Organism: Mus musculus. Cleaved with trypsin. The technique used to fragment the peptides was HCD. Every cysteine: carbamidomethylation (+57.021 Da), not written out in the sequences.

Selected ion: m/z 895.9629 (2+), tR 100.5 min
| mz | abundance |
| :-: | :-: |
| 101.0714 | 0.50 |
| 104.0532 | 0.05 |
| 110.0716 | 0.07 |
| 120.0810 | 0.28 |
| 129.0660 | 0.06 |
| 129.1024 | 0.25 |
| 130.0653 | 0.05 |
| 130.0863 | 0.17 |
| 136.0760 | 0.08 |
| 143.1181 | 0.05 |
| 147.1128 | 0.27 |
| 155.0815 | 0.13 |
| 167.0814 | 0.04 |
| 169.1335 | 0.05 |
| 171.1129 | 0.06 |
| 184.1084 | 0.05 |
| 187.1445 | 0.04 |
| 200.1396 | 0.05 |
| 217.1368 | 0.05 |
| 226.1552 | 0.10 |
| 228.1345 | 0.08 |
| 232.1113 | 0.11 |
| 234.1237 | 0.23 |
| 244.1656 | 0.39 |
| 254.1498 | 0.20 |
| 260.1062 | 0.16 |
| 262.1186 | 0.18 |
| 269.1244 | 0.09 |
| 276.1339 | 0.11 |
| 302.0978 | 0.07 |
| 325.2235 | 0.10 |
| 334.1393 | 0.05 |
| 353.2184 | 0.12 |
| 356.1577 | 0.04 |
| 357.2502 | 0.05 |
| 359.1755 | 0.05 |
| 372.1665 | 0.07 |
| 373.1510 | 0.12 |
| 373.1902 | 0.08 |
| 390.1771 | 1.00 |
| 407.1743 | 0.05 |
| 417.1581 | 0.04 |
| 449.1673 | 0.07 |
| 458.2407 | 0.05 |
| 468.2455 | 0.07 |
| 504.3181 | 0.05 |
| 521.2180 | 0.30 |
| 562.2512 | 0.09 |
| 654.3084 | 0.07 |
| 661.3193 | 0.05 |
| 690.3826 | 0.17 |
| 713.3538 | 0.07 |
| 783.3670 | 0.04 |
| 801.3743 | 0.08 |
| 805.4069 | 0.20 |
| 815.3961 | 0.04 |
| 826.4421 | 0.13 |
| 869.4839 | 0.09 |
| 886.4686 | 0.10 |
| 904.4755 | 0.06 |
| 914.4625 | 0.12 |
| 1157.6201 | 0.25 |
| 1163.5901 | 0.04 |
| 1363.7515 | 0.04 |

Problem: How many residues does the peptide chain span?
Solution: A total of 16 residues.

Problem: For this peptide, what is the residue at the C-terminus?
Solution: K (lysine).

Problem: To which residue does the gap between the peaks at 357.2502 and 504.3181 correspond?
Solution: The spacing of 147.0679 matches phenylalanine (F), whose residue mass is 147.0684.

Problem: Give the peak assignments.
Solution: b(3)+ at 390.18; imm. Q at 101.07; y(2)+ at 244.17; b(4)+ at 521.22; imm. F at 120.08; y(1)+ at 147.11; y(1)-H2O+ at 129.10; y(11)+ at 1157.62; a(2)+ at 234.12; y(7)+ at 805.41; int(PGV) at 254.15; b(2)+ at 262.12; y(1)-NH3+ at 130.09; y(6)+ at 690.38; int(QM) at 260.11; int(PG) at 155.08; int(PGVV) at 353.22; b(3)-NH3+ at 373.15; int(FQ) at 276.13; int(QM-CO) at 232.11; y(2)-H2O+ at 226.16; y(8)-H2O+ at 886.47; int(QMI) at 373.19; b(3)-H2O+ at 372.17; int(DGEF) at 449.17; int(DGE) at 302.10; int(PGVVD) at 468.25; y(8)+ at 904.48; int(GEF) at 334.14; y(3)+ at 357.25; imm. M at 104.05; int(FQM) at 407.17; y(4)+ at 504.32

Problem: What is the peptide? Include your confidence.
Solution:
#1 NFQMIPGVVDGEFLPK	0.99

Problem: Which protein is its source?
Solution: Carboxylic ester hydrolase (Ces2g, E9PV38), residues 307 to 322.

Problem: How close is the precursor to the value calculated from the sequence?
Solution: Theory gives m/z 895.9609; the error is then +2.2 ppm.

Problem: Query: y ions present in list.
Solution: y1, y2, y3, y4, y6, y7, y8 and y11.

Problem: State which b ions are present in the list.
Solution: b2, b3 and b4.